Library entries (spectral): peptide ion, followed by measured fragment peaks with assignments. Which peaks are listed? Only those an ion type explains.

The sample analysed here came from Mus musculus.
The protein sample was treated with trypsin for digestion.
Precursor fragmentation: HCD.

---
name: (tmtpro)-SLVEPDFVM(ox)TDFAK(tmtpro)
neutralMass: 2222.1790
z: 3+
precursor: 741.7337
moz: [733.442, 451.320, 120.081, 945.521, 522.357, 669.426, 604.399, 1092.590, 213.087, 885.500, 784.452, 1191.658, 505.331, 360.155, 249.090, 392.247, 968.537, 364.117, 1032.536, 305.214, 1067.607, 1064.595, 185.092, 247.111, 705.447, 231.080, 927.509, 201.123, 576.404, 606.259, 867.489, 1014.523, 463.187, 346.107, 1074.577, 221.096, 217.082, 459.226, 477.336, 1163.664, 487.320, 507.766, 235.108, 511.186, 229.118, 394.180, 1173.650, 263.102]
RelativeIntensity: [100, 63, 55, 49, 47, 34, 32, 29, 27, 22, 21, 18, 16, 11, 10, 9, 8, 8, 7, 6, 6, 6, 4, 4, 4, 4, 4, 3, 3, 3, 3, 3, 3, 3, 3, 2, 2, 2, 2, 2, 2, 2, 2, 2, 2, 2, 2, 2]
ion: ["b4", "y1", "F immonium", "b6", "y2", "y3", "b3", "b7", "internal-PD", "y5", "y4", "b8", "b2", "internal-PDF", "internal-M(ox)T", "b1", "y6-CH4SO", "internal-M(ox)TD", "y6", "cleaved tag", "y7-CH4SO", "a7", "internal-PD-CO", "internal-VM(ox)", "a4", "internal-M(ox)T-H2O", "b6-H2O", "internal-VE-CO", "a3", "internal-PDFVM(ox)", "y5-H2O", "y6-H2O", "internal-VM(ox)TD", "internal-M(ox)TD-H2O", "b7-H2O", "internal-M(ox)T-CO", "internal-TD", "internal-PDFV", "a2", "a8", "b2-H2O", "y6-H2O 2+", "internal-DF-CO", "internal-M(ox)TDF", "internal-VE", "internal-FVM(ox)", "b8-H2O", "internal-DF"]
Estimated confidence: 99%

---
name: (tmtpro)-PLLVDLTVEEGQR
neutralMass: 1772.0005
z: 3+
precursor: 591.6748
moz: [628.436, 842.531, 818.400, 515.352, 618.284, 717.352, 1046.510, 727.505, 360.199, 489.242, 931.484, 201.123, 175.119, 215.103, 1038.653, 312.155, 328.187, 173.129, 1028.502, 229.118, 955.617, 600.440, 487.358, 600.272, 1145.579, 305.214, 1056.663, 330.166, 913.472, 800.388, 158.092, 215.139, 343.172, 197.128, 471.232, 801.375, 1127.571, 303.177, 183.113, 186.087, 601.258, 241.082, 187.108, 315.130, 700.324, 187.144, 259.092, 927.620, 472.214, 286.152]
RelativeIntensity: [100, 77, 73, 64, 59, 59, 31, 27, 24, 20, 16, 16, 13, 13, 13, 12, 9, 9, 8, 7, 7, 6, 6, 6, 6, 6, 5, 4, 4, 4, 4, 3, 3, 3, 3, 3, 3, 2, 2, 2, 2, 2, 2, 2, 2, 2, 2, 2, 2, 2]
ion: ["b3", "b5", "y7", "b2", "y5", "y6", "y9", "b4", "y3", "y4", "y8", "internal-TV", "y1", "internal-VD", "b7-H2O", "internal-DLT-H2O", "internal-LVD", "internal-TV-CO", "y9-H2O", "internal-DL", "b6", "a3", "a2", "y5-H2O", "y10", "cleaved tag", "b7", "internal-DLT", "y8-H2O", "y7-H2O", "y1-NH3", "internal-LT", "y3-NH3", "internal-LT-H2O", "y4-H2O", "y7-NH3", "y10-H2O", "y2", "internal-TV-H2O", "internal-GQ", "y5-NH3", "internal-EE-H2O", "internal-VD-CO", "internal-EGQ", "y6-NH3", "internal-LT-CO", "internal-EE", "a6", "y4-NH3", "y2-NH3"]
Estimated confidence: 99%